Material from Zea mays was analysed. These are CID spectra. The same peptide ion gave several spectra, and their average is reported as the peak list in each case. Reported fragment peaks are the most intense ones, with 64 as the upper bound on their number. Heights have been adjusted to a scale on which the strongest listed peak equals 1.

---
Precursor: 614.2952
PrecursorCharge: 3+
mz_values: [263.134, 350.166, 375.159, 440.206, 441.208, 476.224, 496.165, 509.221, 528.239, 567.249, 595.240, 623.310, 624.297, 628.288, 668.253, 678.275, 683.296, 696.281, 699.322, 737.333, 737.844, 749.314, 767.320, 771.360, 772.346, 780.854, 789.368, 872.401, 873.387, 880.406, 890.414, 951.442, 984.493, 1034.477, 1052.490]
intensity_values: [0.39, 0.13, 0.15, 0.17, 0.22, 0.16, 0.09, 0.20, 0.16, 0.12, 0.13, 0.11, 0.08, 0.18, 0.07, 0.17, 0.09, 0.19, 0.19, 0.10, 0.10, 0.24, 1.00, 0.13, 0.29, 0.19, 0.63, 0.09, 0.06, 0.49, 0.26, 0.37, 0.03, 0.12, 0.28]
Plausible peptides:
1) GHN(+0.98)GEVTAIATPIDNSPF	99%
Bond coverage: 8 of 17
Residues the ladder does not order: G1-V6, P12-N15, P17-F18
Peaks accounted for: y2 = 263.13, y3 = 350.17, b8-H2O(2+) = 375.16, internal-PIDN = 440.21, b10(2+) = 476.22, a6 = 567.25, b6 = 595.24, internal-PIDNSP = 624.30, b7-H2O = 678.28, b7 = 696.28, b8-H2O = 749.31, b8 = 767.32, y7-H2O = 771.36, y7-NH3 = 772.35, b16-H2O(2+) = 780.85, y7 = 789.37, y8-H2O = 872.40, y8-NH3 = 873.39, b9 = 880.41, y8 = 890.41, b10 = 951.44, b11-H2O = 1034.48, b11 = 1052.49